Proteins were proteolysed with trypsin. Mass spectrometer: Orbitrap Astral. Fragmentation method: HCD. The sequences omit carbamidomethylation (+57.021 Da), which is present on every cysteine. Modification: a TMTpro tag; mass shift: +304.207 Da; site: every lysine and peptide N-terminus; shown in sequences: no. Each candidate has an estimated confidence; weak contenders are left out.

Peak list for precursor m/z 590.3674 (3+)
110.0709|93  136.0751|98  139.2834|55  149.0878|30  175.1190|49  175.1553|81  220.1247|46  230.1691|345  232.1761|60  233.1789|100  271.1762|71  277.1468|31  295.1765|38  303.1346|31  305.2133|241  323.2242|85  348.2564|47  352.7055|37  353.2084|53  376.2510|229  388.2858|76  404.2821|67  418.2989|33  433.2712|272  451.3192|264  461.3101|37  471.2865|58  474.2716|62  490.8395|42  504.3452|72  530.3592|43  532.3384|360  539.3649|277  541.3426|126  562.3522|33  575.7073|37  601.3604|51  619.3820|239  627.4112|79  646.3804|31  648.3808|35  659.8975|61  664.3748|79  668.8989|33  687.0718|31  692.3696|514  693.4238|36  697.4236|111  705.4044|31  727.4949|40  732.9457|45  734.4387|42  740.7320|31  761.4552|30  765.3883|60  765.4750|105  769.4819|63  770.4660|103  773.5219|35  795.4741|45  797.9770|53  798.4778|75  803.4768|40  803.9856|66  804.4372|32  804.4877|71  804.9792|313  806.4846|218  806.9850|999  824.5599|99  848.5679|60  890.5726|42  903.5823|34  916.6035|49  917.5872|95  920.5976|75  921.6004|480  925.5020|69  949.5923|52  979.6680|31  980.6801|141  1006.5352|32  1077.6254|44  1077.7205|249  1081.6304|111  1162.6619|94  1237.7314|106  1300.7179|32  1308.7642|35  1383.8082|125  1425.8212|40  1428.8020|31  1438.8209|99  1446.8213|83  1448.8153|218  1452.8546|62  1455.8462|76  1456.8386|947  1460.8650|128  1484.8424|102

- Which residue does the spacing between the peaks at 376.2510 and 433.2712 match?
  Difference 57.0202, in line with glycine (G) (residue mass 57.0215).

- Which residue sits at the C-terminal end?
  It is lysine (K).

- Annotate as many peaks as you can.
  intact tag at 305.21; a1 at 348.26; b1 at 376.25; b2 at 433.27; y1 at 451.32; y3²⁺ at 490.84; a3 at 504.35; b3 at 532.34; y4²⁺ at 539.36; y5²⁺ at 619.38; internal-PPK at 627.41; b7²⁺ at 659.90; a4 at 664.37; b4 at 692.37; y7²⁺ at 697.42; y3 at 980.68; y4 at 1077.72

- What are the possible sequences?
  AGVCPPKK, probability 99%

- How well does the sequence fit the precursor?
  That is an error of -2.7 ppm, since the calculated m/z is 590.3690.

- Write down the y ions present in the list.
  y1, y3, y4, y5 and y7.